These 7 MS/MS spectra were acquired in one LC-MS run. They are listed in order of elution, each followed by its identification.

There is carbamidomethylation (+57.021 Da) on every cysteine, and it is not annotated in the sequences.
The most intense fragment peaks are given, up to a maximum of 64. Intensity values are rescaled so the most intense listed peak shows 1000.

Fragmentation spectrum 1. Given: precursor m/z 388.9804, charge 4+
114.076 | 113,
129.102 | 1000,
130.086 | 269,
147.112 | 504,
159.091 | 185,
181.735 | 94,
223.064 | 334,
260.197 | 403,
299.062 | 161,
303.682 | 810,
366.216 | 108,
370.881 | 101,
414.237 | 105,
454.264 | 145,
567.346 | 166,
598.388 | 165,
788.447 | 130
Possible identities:
1. KDLPLTPN(+0.98)GKIDIK	good, 85%
Mods: deamidation on N8; Protein: D-alanine--D-alanyl carrier protein ligase (dltA, Q53526); Protein positions: 494-507; Organism: Streptococcus mutans; Order taken from the database: K1-P4, T6-P7, N8-D12
Marked peaks: 129.102 = y1-18 | 147.112 = y1 | 260.197 = y2 | 130.086 = y1-17 | 567.346 = b5 | 598.388 = y5-18 | 454.264 = b4 | 788.447 = y7

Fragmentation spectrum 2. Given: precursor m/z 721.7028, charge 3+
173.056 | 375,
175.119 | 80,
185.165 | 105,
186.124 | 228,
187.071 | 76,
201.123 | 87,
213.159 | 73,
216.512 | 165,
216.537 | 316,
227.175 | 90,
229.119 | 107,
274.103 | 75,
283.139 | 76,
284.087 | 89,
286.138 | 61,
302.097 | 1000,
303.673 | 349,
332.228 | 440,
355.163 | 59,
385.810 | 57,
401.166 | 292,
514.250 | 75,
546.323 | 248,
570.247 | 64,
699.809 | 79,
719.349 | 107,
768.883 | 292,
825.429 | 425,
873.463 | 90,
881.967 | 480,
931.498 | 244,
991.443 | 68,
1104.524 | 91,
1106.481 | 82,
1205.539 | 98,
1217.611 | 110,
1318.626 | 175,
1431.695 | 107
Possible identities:
1. N(+0.98)GEVLLVENTRFEDVDGKK	good, 90%
Mods: deamidation on N1; Protein: Phosphoglycerate kinase (pgk, Q8DVV2); Protein positions: 109-127; Organism: Streptococcus mutans; Order taken from the database: N1-G2, E8-D14, V15-D16, G17-K19
Marked peaks: 302.097 = b3 | 881.967 = y15^2+ | 332.228 = y3 | 825.429 = y14^2+ | 173.056 = b2 | 401.166 = b4 | 768.883 = y13^2+ | 546.323 = y5 | 931.498 = y16^2+ | 186.124 = int. GK | 719.349 = y12^2+ | 229.119 = int. EV | 185.165 = int. VL-28 | 227.175 = int. LL | 284.087 = b3-18 | 201.123 = int. EV-28 | 187.071 = int. GE | 514.250 = b5 | 274.103 = a3 | 213.159 = int. VL | 286.138 = int. GEV

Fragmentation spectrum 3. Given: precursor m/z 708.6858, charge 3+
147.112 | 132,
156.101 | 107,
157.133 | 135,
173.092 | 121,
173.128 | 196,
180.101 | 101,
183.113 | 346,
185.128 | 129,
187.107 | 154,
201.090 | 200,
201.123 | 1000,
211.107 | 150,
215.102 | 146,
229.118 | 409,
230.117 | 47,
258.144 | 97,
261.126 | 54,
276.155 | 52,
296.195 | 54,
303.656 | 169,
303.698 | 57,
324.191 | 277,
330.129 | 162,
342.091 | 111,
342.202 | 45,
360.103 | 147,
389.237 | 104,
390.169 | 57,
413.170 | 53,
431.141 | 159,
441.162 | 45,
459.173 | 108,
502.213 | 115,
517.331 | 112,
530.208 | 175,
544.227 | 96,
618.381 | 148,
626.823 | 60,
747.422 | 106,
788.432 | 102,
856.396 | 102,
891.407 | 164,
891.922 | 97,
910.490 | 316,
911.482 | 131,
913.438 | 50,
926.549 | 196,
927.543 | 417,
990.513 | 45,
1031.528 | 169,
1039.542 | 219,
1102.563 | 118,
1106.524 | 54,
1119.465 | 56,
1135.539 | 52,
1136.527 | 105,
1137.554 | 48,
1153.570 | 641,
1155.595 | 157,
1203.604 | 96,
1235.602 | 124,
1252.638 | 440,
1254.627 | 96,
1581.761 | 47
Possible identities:
1. EVIAEDDVVNEYETKLEK isolated at M+1	firm, 99%
Mods: none; Protein: Phosphate-specific transport system accessory protein PhoU (phoU, A0AAX1K416); Protein positions: 45-62; Organism: Streptococcus mutans; Order taken from the database: E1-V2, A4-E5, D6-V8, N10-E11
Marked peaks: 201.123 = a2 | 1153.570 = y9 | 1252.638 = y10 | 229.118 = b2 | 910.490 = y7 | 324.191 = b3-18 | 330.129 = int. DDV | 431.141 = int. AEDD | 187.107 = int. DV-28 | 211.107 = b2-18 | 618.381 = y5 | 360.103 = int. EDD | 215.102 = int. DV | 157.133 = int. IA-28 | 147.112 = y1 | 185.128 = int. IA | 1235.602 = y10-17 | 517.331 = y4 | 342.091 = int. EDD-18 | 459.173 = int. EDDV | 747.422 = y6 | 389.237 = y3 | 258.144 = y2-18 | 626.823 = y10^2+ | 276.155 = y2 | 1581.761 = y13 | 342.202 = b3

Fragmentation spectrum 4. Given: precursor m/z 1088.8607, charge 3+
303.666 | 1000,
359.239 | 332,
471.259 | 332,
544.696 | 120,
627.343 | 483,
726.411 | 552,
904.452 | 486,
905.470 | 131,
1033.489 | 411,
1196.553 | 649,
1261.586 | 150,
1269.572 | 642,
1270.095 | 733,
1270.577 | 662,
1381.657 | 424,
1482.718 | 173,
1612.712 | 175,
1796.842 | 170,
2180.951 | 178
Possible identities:
1. VGVKQDVPNFGYYNAETGKYEGMEIDIAR isolated at M+1	good, 90%
Mods: none; Protein: Transporter substrate-binding domain-containing protein (IGS65_001110, A0AAX1K2U7); Protein positions: 47-75; Organism: Streptococcus mutans; Order taken from the database: V1-D6, P8-Y13, N14-E16, G18-K19, G22-D26, I27-R29
Marked peaks: 1196.553 = y10 | 1269.572 = y22^2+ | 726.411 = b7 | 904.452 = y8 | 627.343 = b6 | 1381.657 = y12 | 1033.489 = y9 | 359.239 = y3 | 1482.718 = y13 | 1796.842 = y16

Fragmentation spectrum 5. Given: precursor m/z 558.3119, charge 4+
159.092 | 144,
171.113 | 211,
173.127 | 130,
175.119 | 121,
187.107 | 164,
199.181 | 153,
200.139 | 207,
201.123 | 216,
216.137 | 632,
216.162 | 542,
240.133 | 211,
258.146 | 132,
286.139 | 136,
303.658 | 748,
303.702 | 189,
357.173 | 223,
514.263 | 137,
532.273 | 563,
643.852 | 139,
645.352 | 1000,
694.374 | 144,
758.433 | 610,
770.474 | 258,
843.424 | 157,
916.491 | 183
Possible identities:
1. AKFDLNNIKENLAIIEQQK isolated at M+1	good, 85%
Mods: none; Protein: Chemotaxis protein (IGS65_005815, A0AAX1K173); Protein positions: 40-58; Organism: Streptococcus mutans; Order taken from the database: A1-K2, F3-I8, K9-A13, E16-K19
Marked peaks: 645.352 = y5 | 758.433 = y6 | 532.273 = y4 | 200.139 = b2 | 916.491 = b8 | 514.263 = y4-18 | 258.146 = y2-17

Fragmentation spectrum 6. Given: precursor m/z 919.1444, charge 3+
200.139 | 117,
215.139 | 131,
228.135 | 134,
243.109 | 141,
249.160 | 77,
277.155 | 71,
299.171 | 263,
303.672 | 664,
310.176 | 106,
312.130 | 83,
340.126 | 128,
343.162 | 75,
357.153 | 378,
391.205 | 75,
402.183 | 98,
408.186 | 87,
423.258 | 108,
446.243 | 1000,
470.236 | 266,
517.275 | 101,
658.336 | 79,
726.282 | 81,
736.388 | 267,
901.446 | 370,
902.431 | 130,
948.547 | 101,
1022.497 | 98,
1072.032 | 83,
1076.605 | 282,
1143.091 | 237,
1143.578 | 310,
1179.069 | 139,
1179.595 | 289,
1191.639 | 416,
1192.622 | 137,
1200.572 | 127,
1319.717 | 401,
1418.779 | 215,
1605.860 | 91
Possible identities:
1. NAGNITLDSYTWVKDGAVINAQLYK isolated at M+1	good, 90%
Mods: none; Protein: DUF3862 domain-containing protein (IGS65_002325, A0AAX1K4N4); Protein positions: 90-114; Organism: Streptococcus mutans; Order taken from the database: N1-G3, T6-W12, G16-A17, V18-I19, N20-Q22, Y24-K25
Marked peaks: 1191.639 = y11 | 1319.717 = y12 | 357.153 = b4 | 1076.605 = y10 | 736.388 = y6 | 470.236 = b5 | 299.171 = int. INA | 1143.091 = y20^2+ | 1418.779 = y13 | 243.109 = b3 | 228.135 = int. GAV | 340.126 = b4-17 | 423.258 = y3 | 310.176 = y2 | 948.547 = y8 | 343.162 = int. DGAV

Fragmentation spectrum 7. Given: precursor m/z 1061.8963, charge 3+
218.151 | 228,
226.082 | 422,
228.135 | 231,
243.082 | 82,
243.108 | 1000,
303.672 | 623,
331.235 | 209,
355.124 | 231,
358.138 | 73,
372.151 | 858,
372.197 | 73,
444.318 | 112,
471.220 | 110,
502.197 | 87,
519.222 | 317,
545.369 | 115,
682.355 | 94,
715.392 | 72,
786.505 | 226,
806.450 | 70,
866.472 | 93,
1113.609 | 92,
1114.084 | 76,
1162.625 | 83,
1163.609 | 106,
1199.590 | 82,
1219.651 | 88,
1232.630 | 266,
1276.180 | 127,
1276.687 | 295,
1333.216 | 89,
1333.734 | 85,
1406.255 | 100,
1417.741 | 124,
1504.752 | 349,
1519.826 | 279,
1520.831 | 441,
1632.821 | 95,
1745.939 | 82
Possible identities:
1. NQEFINIVTHQLLQSGKSDEDIQTILAK isolated at M+1	good, 90%
2. NQEFIN(+0.98)IVTHQLLQSGKSDEDIQTILAK	speculative, 5%
The extra dalton could be deamidation or an isotope peak.
Mods: none; Protein: DUF1129 domain-containing protein (IGS65_009185, A0AAX1K249); Protein positions: 10-37; Organism: Streptococcus mutans; Order taken from the database: N1-Q2, N6-I7, V8-L12, Q14-S15, G16-K17, S18-D21, I22-Q23, A27-K28
Marked peaks, taking the likeliest candidate: 243.108 = b2 | 372.151 = b3 | 226.082 = b2-17 | 519.222 = b4 | 1276.687 = y23^2+ iso1 | 1232.630 = y11 | 355.124 = b3-17 | 228.135 = int. IN | 218.151 = y2 | 786.505 = y7 | 331.235 = y3 | 1276.180 = y23^2+ | 1417.741 = y13 | 545.369 = y5 | 444.318 = y4 | 1406.255 = y25^2+ | 1632.821 = y15 | 502.197 = b4-17 | 1162.625 = y21^2+ | 1745.939 = y16

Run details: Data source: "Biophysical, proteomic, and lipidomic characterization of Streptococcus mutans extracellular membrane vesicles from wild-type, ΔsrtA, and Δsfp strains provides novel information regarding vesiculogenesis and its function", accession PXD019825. Species of origin: Streptococcus mutans serotype C. Experimental condition: material: cytoplasmic membrane; medium: Terleckyj defined medium; genotype: wild type. Digestion: trypsin. Which instrument? Q Exactive HF.